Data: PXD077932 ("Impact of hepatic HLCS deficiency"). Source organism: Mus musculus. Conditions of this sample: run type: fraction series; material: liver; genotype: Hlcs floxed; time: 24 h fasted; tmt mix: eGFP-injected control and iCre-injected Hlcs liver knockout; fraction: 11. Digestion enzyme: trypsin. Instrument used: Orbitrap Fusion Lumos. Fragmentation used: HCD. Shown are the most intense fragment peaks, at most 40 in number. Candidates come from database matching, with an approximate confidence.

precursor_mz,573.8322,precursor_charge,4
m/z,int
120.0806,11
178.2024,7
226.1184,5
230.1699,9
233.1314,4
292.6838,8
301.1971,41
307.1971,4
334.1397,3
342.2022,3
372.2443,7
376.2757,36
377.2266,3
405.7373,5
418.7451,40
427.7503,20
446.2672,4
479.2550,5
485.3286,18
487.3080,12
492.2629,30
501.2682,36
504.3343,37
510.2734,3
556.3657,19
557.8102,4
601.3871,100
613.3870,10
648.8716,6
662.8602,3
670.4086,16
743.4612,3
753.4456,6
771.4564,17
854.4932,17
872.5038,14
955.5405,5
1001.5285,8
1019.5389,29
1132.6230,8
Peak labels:
- 120.0806: imm F
- 226.1184: int PQ
- 230.1699: tag ion
- 292.6838: y3-17^2
- 301.1971: y3^2
- 334.1397: int DFA
- 342.2022: int IID
- 372.2443: b2
- 376.2757: y1
- 485.3286: b3
- 487.3080: y2-17
- 504.3343: y2
- 556.3657: b4
- 601.3871: y3
- 613.3870: b5
- 670.4086: b6
- 743.4612: a7
- 753.4456: b7-18
- 771.4564: b7
- 854.4932: b8-18
- 872.5038: b8
- 955.5405: b9-64
- 1001.5285: b9-18
- 1019.5389: b9
- 1132.6230: b10
Putative peptide: [TMT6plex]-AALAGGTTM[Oxidation]IIDFAIPQK[TMT6plex]
Confidence: 0.99
Alternatives: nothing close
PTMs: a TMT 6/10/11-plex tag on the N-terminus, oxidation on M9 and a TMT 6/10/11-plex tag on K18
Precursor error: +1.4 ppm
Share of listed intensity explained: 72%
Bond coverage: 12 of 17
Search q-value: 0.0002
Taxon: Mus musculus